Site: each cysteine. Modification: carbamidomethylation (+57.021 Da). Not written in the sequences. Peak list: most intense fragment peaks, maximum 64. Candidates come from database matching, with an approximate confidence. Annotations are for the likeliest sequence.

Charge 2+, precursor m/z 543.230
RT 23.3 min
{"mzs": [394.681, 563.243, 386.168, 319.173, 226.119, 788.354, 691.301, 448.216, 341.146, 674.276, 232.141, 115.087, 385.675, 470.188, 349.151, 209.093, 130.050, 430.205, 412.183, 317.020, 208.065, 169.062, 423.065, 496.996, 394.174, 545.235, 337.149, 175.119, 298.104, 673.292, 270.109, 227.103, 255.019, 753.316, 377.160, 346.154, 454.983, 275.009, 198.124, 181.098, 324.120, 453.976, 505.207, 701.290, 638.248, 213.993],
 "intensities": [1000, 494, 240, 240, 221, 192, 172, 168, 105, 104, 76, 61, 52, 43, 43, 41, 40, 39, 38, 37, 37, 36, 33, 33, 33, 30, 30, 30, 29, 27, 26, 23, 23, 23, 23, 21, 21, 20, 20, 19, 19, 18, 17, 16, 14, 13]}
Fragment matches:
175.119: y1
232.141: y2
319.173: y3
448.216: y4
563.243: y5
691.301: y6
346.154: y6++
788.354: y7
394.681: y7++
169.062: b2
298.104: b3
638.248: b6
430.205: y4-H2O
545.235: y5-H2O
673.292: y6-H2O
674.276: y6-NH3
337.149: y6-H2O++
385.675: y7-H2O++
386.168: y7-NH3++
505.207: b5-H2O
270.109: a3
198.124: int. PQ-CO
209.093: int. EP-H2O
226.119: int. PQ
227.103: int. EP
341.146: int. PQD
412.183: int. GEPQ
470.188: int. EPQD
Interpretation: (-17.03)-QGEPQDESGR (99%)
Modifications: cyclisation to pyroglutamate on the N-terminus; Calculated monoisotopic mass: 1084.4421 Da; Explained intensity: 87%; Bonds covered: 8 of 9; Neutral mass: 1084.445 Da

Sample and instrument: The sample was taken from Homo sapiens. Enzymatic digestion was performed using trypsin. The fragmentation method was HCD.